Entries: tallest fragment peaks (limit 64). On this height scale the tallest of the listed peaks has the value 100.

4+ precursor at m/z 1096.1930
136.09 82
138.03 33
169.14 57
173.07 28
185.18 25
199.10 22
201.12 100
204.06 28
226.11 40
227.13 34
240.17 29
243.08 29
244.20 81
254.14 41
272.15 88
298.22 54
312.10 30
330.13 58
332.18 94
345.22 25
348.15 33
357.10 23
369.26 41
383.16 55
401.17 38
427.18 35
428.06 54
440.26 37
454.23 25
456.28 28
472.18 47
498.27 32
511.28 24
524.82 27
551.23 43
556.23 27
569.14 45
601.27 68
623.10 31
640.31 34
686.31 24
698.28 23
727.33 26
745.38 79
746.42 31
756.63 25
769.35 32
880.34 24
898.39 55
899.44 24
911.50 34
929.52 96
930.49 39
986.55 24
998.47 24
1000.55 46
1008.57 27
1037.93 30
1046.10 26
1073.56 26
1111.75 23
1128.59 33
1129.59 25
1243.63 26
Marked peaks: -
Rank 1: no confident match
Observed mass: 4380.743 Da

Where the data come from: Species: Mus musculus. Acquisition instrument: Orbitrap Fusion Lumos. Fragment masses are of low resolution, good to about 0.5 m/z.